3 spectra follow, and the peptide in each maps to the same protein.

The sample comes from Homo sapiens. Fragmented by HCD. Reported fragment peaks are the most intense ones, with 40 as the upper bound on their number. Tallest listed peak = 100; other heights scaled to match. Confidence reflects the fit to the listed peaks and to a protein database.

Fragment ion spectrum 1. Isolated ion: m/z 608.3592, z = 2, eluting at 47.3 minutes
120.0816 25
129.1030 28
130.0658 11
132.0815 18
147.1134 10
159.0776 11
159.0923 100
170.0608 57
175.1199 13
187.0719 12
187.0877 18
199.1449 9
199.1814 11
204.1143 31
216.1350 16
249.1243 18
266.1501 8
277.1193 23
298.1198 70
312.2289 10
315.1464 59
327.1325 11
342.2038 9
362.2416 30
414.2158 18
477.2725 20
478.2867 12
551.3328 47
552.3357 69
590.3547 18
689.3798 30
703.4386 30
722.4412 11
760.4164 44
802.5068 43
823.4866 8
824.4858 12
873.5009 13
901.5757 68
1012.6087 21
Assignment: WQVVLLDSKK (prob. 0.99)
Identified fragments:
120.0816 25 n/a
129.1030 28 y_1-H2O+
130.0658 11 n/a
132.0815 18 n/a
147.1134 10 y_1+
159.0776 11 n/a
159.0923 100 immonium W
170.0608 57 n/a
175.1199 13 n/a
187.0719 12 n/a
187.0877 18 n/a
199.1449 9 internal-VV
199.1814 11 n/a
204.1143 31 n/a
216.1350 16 internal-SK
249.1243 18 n/a
266.1501 8 n/a
277.1193 23 n/a
298.1198 70 b_2-NH3+
312.2289 10 internal-VVL
315.1464 59 b_2+
327.1325 11 n/a
342.2038 9 internal-LLD
362.2416 30 y_3+
414.2158 18 b_3+
477.2725 20 y_4+
478.2867 12 n/a
551.3328 47 n/a
552.3357 69 n/a
590.3547 18 y_5+
689.3798 30 n/a
703.4386 30 y_6+
722.4412 11 n/a
760.4164 44 n/a
802.5068 43 y_7+
823.4866 8 n/a
824.4858 12 n/a
873.5009 13 n/a
901.5757 68 y_8+
1012.6087 21 y_9-NH3+

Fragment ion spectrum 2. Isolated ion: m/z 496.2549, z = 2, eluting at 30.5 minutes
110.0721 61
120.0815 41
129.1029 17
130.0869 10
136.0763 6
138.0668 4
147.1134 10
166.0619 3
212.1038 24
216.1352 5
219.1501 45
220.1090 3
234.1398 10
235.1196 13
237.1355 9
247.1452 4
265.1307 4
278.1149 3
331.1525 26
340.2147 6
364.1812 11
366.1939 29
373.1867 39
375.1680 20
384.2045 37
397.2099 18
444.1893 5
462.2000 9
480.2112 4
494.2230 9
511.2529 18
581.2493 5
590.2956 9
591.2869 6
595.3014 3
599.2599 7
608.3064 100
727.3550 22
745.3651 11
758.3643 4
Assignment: FVHPNYSK (prob. 0.99)
Identified fragments:
110.0721 61 immonium H
120.0815 41 immonium F
129.1029 17 y_1-H2O+
130.0869 10 y_1-NH3+
136.0763 6 immonium Y
138.0668 4 n/a
147.1134 10 y_1+
166.0619 3 n/a
212.1038 24 internal-PN
216.1352 5 y_2-H2O+
219.1501 45 a_2+
220.1090 3 n/a
234.1398 10 n/a
235.1196 13 internal-HP
237.1355 9 internal-VH
247.1452 4 b_2+
265.1307 4 n/a
278.1149 3 internal-NY
331.1525 26 n/a
340.2147 6 n/a
364.1812 11 y_6-H2O++
366.1939 29 b_3-H2O+
373.1867 39 y_6++
375.1680 20 internal-PNY
384.2045 37 b_3+
397.2099 18 y_3+
444.1893 5 n/a
462.2000 9 internal-PNYS
480.2112 4 n/a
494.2230 9 y_4-NH3+
511.2529 18 y_4+
581.2493 5 n/a
590.2956 9 y_5-H2O+
591.2869 6 n/a
595.3014 3 b_5+
599.2599 7 n/a
608.3064 100 y_5+
727.3550 22 y_6-H2O+
745.3651 11 y_6+
758.3643 4 b_6+

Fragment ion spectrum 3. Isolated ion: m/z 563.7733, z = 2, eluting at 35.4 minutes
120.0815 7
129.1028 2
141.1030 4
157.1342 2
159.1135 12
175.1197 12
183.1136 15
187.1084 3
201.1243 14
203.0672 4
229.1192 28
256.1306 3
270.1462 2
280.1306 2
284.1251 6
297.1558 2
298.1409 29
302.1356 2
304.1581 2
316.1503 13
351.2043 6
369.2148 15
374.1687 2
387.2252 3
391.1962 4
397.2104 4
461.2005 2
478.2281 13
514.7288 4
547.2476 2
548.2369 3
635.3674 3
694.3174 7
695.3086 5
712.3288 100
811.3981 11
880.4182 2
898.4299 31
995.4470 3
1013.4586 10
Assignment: LDSVFSSSER (prob. 0.99)
Identified fragments:
120.0815 7 immonium F
129.1028 2 n/a
141.1030 4 n/a
157.1342 2 n/a
159.1135 12 internal-SV-CO
175.1197 12 y_1+
183.1136 15 n/a
187.1084 3 internal-SV
201.1243 14 a_2+
203.0672 4 internal-DS
229.1192 28 b_2+
256.1306 3 n/a
270.1462 2 n/a
280.1306 2 n/a
284.1251 6 internal-DSV-H2O
297.1558 2 n/a
298.1409 29 b_3-H2O+
302.1356 2 internal-DSV
304.1581 2 n/a
316.1503 13 b_3+
351.2043 6 n/a
369.2148 15 n/a
374.1687 2 y_3-NH3+
387.2252 3 n/a
391.1962 4 y_3+
397.2104 4 b_4-H2O+
461.2005 2 y_4-NH3+
478.2281 13 y_4+
514.7288 4 n/a
547.2476 2 y_5-H2O+
548.2369 3 y_5-NH3+
635.3674 3 n/a
694.3174 7 y_6-H2O+
695.3086 5 y_6-NH3+
712.3288 100 y_6+
811.3981 11 y_7+
880.4182 2 y_8-H2O+
898.4299 31 y_8+
995.4470 3 y_9-H2O+
1013.4586 10 y_9+

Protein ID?
Vitamin K-dependent protein C (PROC, P04070).

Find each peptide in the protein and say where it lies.
LDSVFSSSER (23-32), WQVVLLDSKK (225-234), FVHPNYSK (286-293).

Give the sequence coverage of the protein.
28 out of 461 residues (6%).